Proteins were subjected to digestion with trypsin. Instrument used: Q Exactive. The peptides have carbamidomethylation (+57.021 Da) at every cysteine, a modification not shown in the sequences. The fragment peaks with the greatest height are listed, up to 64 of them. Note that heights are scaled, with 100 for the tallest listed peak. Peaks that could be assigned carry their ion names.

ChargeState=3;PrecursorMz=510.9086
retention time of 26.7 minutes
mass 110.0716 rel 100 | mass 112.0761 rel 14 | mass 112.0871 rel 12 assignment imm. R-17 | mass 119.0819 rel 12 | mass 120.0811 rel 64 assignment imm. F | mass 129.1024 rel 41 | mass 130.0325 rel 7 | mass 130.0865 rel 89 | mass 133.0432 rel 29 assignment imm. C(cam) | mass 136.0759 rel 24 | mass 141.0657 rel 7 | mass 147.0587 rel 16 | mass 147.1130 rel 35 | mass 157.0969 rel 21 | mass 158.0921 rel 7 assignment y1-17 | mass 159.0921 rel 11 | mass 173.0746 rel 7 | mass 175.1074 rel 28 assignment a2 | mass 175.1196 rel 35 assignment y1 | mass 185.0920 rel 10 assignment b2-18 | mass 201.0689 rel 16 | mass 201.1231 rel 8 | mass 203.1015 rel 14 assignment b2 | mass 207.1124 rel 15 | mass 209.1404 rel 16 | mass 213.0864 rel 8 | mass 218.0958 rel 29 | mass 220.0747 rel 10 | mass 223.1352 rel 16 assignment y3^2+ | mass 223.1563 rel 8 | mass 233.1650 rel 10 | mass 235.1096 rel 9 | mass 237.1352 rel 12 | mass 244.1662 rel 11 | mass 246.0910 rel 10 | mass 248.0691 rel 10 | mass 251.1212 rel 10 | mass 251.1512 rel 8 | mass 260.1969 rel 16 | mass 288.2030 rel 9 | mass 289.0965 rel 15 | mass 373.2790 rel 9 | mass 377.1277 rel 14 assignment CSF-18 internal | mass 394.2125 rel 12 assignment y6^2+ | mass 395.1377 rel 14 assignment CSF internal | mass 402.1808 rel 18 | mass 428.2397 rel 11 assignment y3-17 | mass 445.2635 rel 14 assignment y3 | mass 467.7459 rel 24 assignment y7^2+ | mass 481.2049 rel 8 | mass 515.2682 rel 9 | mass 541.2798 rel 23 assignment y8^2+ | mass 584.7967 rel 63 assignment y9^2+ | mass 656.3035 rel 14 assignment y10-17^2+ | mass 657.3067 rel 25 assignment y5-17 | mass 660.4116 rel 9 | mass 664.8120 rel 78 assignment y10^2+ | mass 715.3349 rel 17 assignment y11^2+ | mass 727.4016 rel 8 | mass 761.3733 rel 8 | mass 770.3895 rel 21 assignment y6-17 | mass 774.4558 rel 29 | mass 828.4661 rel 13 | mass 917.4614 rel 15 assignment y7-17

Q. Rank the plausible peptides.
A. TTCSFFLNDNRR, 0.99

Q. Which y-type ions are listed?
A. y1, y3, y6, y7, y8, y9, y10 and y11.